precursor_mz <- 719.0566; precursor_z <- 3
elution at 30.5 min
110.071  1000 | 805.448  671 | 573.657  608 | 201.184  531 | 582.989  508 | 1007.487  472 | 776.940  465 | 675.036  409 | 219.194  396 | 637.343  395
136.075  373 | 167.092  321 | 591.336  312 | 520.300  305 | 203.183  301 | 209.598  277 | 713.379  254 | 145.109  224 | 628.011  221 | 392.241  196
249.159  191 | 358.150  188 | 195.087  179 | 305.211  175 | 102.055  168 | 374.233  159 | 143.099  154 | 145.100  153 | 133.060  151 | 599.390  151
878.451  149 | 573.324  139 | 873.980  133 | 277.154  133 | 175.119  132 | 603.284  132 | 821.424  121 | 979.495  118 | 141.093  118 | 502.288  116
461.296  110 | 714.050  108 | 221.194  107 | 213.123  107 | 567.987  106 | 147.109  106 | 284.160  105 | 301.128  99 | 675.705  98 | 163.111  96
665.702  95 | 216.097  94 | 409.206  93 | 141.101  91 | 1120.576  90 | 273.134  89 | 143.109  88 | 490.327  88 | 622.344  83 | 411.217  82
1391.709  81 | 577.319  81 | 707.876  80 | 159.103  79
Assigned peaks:
133.060	y1 +N
409.206	y3 +YL
603.284	y5 +GH
392.241	b1 +[iTRAQ8plex]-S
520.300	b2 +Q
591.336	b3 +A
821.424	b5 +ET
878.451	b6 +G
1007.487	b7 +E
1120.576	b8 +I
776.940	b9^2+ +K[iTRAQ8plex]
805.448	b10^2+ +G
873.980	b11^2+ +H
502.288	b2-H2O
573.324	b3-H2O
979.495	a7
713.379	p-NH3^3+
358.150	int. GHY
102.055	Imm-E
110.071	Imm-H
136.075	Imm-Y
305.211	tag ion
Rank 1: [iTRAQ8plex]-SQAETGEIK[iTRAQ8plex]GHYLN
Confidence: 0.99
Modified residues: an iTRAQ 8-plex tag on the N-terminus and an iTRAQ 8-plex tag on K9; Molecular formula: C80[13C]14H151N25[15N]2O30; Theoretical neutral mass: 2154.1531 Da; Error: -2.4 ppm; Explained intensity: 43%; Bond coverage: 11 of 13; Termini: one end was not made by the enzyme; Order not shown by the fragments: E4-T5, Y12-L13

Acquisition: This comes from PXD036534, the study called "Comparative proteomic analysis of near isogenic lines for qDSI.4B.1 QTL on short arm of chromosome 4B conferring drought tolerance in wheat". Sampled organism(s): Triticum aestivum. Sample conditions: strain: near-isogenic line pair qDSI.4B.1-8; material: flag leaf; time: 7 days after anthesis; fraction: 8. Proteins were cut into peptides with trypsin. Measured on Q Exactive HF.